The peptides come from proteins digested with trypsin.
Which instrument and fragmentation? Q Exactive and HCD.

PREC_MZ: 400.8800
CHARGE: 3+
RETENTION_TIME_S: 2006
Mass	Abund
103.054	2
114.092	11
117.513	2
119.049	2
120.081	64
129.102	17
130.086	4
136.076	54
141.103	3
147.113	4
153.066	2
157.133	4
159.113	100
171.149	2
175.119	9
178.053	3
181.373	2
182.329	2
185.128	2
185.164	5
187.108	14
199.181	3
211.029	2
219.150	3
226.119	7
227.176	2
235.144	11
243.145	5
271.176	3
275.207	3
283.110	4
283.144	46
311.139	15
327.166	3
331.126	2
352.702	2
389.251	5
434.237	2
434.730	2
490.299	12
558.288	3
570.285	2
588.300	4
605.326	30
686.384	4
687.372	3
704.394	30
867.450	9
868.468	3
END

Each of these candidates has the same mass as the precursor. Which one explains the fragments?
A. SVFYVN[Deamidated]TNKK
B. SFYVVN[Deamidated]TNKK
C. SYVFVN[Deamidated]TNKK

Answer: A
Matched b and y fragment ions: 10 for A, 7 for B and 7 for C.

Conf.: confident
Peak annotations:
m/z 120.081: Imm-F
m/z 129.102: y(1)-H2O
m/z 130.086: y(1)-NH3
m/z 136.076: Imm-Y
m/z 147.113: y(1)
m/z 159.113: a(2)
m/z 187.108: b(2)
m/z 243.145: internal NK
m/z 275.207: y(2)
m/z 283.144: internal FY-CO
m/z 311.139: internal FY
m/z 331.126: internal N[Deamidated]TN
m/z 352.702: y(6) 2+
m/z 389.251: y(3)
m/z 434.237: y(7) 2+
m/z 490.299: y(4)
m/z 588.300: y(5)-NH3
m/z 605.326: y(5)
m/z 686.384: y(6)-H2O
m/z 687.372: y(6)-NH3
m/z 704.394: y(6)
m/z 867.450: y(7)